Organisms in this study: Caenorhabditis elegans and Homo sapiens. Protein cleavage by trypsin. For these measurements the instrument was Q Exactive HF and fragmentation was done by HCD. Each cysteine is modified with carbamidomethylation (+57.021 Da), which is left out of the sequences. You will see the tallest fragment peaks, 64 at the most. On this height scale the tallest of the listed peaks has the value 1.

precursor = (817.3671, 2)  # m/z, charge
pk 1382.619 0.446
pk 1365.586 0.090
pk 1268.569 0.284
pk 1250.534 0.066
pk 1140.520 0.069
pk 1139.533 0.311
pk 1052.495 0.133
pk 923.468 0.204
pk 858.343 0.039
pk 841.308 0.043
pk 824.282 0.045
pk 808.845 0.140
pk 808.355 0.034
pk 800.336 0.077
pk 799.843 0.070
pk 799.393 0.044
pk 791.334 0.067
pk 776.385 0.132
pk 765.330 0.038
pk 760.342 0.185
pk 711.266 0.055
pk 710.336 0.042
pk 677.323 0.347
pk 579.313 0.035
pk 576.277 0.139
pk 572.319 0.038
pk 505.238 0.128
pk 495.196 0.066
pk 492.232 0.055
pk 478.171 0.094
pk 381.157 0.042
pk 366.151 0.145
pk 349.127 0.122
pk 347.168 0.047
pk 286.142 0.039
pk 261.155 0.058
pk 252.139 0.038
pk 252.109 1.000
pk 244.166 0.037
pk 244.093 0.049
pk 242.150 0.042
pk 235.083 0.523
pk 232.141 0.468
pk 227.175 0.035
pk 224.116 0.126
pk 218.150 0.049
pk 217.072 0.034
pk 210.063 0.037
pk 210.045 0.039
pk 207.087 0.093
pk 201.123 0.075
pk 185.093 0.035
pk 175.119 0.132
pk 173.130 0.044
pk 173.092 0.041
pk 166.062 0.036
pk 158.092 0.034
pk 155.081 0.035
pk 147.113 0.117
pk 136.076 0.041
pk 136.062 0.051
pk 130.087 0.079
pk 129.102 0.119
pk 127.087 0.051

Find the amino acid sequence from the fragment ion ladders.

Neutral precursor mass: 1632.720 Da, from m/z 817.3671 at charge 2+.

The y ladder begins at 19.018 (water plus a proton) and is read from the C-terminus:
y1 175.119: +156.101 = R
y2 232.141: +57.022 = G
y3 347.168: +115.027 = D
y5 505.238: +158.070 = a gap, perhaps A + S, or G + T
y6 576.277: +71.039 = A
y7 677.323: +101.046 = T
y8 776.385: +99.062 = V
y9 923.468: +147.083 = F
y10 1052.495: +129.027 = E
y11 1139.533: +87.038 = S
y12 1268.569: +129.036 = E
y13 1382.619: +114.050 = N
Whole peptide (MH+) minus the last y ion: 251.11 = a gap, perhaps H + N

The b ladder begins at 1.007 (a proton) and is read from the N-terminus:
b2 252.109: +251.102 = a gap, perhaps H + N
b3 366.151: +114.042 = N
b4 495.196: +129.045 = E
b6 711.266: +216.070 = a gap, perhaps D + T, or E + S
b7 858.343: +147.077 = F

These steps get as far as [251.102]NESEFVTA[158.070]DGR, leaving the gaps open.

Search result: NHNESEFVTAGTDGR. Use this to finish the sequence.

251.102 = NH (calculated 251.102)
158.070 = GT (calculated 158.069)
The peptide's calculated mass is 1632.713 Da.

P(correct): 99%
Peak assignments: 155.081 (int TA-H2O), 158.092 (y1-NH3), 173.092 (int TA), 173.130 (int VT-CO), 175.119 (y1), 201.123 (int VT), 224.116 (a2), 232.141 (y2), 235.083 (b2-NH3), 244.093 (int NE), 252.109 (b2), 347.168 (y3), 349.127 (b3-NH3), 366.151 (b3), 478.171 (b4-NH3), 495.196 (b4), 505.238 (y5), 576.277 (y6), 677.323 (y7), 711.266 (b6), 760.342 (y14++), 776.385 (y8), 808.355 (prec-H2O++), 808.845 (prec-NH3++), 841.308 (b7-NH3), 858.343 (b7), 923.468 (y9), 1052.495 (y10), 1139.533 (y11), 1268.569 (y12), 1365.586 (y13-NH3), 1382.619 (y13)